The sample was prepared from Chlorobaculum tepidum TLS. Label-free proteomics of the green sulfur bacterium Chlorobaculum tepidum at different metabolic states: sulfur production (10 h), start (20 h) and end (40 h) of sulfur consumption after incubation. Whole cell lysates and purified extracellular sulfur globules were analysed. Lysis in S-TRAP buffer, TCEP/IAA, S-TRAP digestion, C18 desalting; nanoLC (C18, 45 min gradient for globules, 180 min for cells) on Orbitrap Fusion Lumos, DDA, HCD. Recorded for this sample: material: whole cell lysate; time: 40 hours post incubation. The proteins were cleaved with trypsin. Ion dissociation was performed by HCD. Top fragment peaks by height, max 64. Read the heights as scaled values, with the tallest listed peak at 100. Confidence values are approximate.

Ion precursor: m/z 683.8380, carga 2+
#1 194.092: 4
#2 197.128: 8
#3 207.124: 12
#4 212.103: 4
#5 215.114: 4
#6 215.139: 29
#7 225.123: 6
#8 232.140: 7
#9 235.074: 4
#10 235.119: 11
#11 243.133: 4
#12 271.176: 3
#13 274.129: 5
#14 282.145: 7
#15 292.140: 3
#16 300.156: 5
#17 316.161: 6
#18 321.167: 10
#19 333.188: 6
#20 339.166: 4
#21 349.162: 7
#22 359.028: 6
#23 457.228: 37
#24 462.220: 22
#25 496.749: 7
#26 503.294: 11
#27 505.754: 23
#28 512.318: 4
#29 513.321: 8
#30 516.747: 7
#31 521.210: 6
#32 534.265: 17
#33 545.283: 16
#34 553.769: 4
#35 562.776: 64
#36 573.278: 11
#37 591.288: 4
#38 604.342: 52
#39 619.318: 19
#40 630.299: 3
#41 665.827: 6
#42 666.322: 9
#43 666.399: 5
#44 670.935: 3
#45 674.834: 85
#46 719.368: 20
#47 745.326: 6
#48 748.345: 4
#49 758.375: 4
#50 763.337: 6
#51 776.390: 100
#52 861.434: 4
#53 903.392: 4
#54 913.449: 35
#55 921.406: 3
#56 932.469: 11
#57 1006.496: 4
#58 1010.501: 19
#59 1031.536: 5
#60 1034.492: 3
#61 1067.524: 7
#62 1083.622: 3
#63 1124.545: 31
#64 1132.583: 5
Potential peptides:
#1 EIGGPHGDTGLTGR, probability 99%
Calculated monoisotopic mass: 1365.6637 Da
Precursor mass error: -1.6 ppm
Matched intensity: 82%
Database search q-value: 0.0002
Protein: S-adenosylmethionine synthase (metK, Q8KEG7)
Measured neutral mass: 1365.661 Da
Stretches of unproven order: G13-R14
Assignments: y2 (232.14), y3 (333.19), y5 (503.29), y6 (604.34), y7 (719.37), y8 (776.39), y9 (913.45), y9++ (457.23), y10 (1010.50), y10++ (505.75), y11 (1067.52), y11++ (534.27), y12 (1124.55), y12++ (562.78), y13++ (619.32), b2 (243.13), b3 (300.16), b6 (591.29), b8 (763.34), b10 (921.41), b11 (1034.49), y2-NH3 (215.11), y3-NH3 (316.16), y8-H2O (758.38), y10-H2O++ (496.75), y12-H2O++ (553.77), b2-H2O (225.12), b3-H2O (282.15), b4-H2O (339.17), b6-H2O (573.28), b7-H2O (630.30), b8-H2O (745.33), b10-H2O (903.39), a2 (215.14), a11 (1006.50), prec-H2O++ (674.83), int PH-CO (207.12), int GGP (212.10), int PH (235.12), int GPH (292.14), int GGPH (349.16)